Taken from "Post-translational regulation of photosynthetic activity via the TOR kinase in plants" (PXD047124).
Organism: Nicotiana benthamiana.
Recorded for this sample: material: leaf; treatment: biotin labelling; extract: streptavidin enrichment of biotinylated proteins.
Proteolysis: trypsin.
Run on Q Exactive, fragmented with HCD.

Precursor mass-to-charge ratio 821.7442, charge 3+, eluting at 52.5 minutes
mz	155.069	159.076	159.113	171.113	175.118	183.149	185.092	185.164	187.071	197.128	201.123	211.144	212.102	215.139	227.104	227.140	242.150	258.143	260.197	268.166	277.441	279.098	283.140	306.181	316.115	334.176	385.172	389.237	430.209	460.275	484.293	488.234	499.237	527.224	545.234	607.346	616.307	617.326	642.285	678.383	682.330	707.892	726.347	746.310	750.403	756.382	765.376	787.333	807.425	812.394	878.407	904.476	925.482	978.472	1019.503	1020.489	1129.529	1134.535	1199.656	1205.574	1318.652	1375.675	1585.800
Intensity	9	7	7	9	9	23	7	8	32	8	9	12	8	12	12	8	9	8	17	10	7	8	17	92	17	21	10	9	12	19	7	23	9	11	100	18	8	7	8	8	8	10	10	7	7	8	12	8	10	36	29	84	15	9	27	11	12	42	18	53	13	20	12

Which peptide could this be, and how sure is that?
[+57.0215]-IYPGGAFDPLGLADDPEAFAELK
Estimated probability: 85%
Next best: nothing close

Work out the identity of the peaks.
[(260.197, "y2"), (389.237, "y3"), (460.275, "y4"), (607.346, "y5"), (678.383, "y6"), (807.425, "y7"), (904.476, "y8"), (1019.503, "y9"), (1134.535, "y10"), (1205.574, "y11"), (1318.652, "y12"), (1375.675, "y13"), (1585.800, "y15"), (171.113, "b1"), (334.176, "b2"), (616.307, "b6"), (878.407, "b8"), (306.181, "a2"), (159.076, "int. AD-CO"), (183.149, "int. PL-CO"), (187.071, "int. AD"), (211.144, "int. PL"), (212.102, "int. PGG"), (227.104, "int. PE"), (242.150, "int. GLA"), (268.166, "int. PLG"), (283.140, "int. PGGA"), (430.209, "int. PGGAF"), (545.234, "int. PGGAFD")]

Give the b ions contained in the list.
b1, b2, b6 and b8.

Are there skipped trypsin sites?
The peptide contains none.

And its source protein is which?
Chlorophyll a-b binding protein 36, chloroplastic (CAB36, P27494, Nicotiana tabacum), residues 188 to 210 (other genes whose proteins hold it: 5).

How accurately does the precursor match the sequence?
Calculated m/z 821.7408 implies an error of +4.1 ppm.